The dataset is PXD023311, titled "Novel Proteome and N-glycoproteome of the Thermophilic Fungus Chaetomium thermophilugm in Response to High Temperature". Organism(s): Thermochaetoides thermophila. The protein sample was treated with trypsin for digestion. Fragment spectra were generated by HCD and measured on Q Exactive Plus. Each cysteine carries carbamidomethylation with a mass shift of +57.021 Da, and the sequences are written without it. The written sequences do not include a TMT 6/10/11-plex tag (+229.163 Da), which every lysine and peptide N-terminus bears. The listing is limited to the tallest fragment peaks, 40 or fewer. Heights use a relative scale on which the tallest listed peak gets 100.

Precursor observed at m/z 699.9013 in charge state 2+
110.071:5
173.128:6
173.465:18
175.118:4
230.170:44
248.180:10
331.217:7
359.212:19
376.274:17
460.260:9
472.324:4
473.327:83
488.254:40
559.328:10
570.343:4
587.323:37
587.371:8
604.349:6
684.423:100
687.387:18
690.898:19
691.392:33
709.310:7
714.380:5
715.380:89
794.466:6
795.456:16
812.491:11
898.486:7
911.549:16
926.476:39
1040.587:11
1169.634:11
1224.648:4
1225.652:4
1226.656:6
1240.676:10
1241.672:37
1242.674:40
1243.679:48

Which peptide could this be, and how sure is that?
EEVQPNPK, very strong, 99%

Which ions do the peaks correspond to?
376.274 is y1 | 473.327 is y2 | 587.371 is y3 | 684.423 is y4 | 911.549 is y6 | 1040.587 is y7 | 359.212 is b1 | 488.254 is b2 | 587.323 is b3 | 715.380 is b4 | 926.476 is b6 | 570.343 is y3-NH3 | 795.456 is y5-NH3 | 331.217 is a1 | 460.260 is a2 | 559.328 is a3 | 687.387 is a4 | 898.486 is a6 | 690.898 is precursor-H2O^2+ | 691.392 is precursor-NH3^2+ | 230.170 is cleaved tag

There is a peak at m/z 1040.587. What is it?
Identity of m/z 1040.587: y7 - the last 7 residues (EVQPNPK), charge 1+.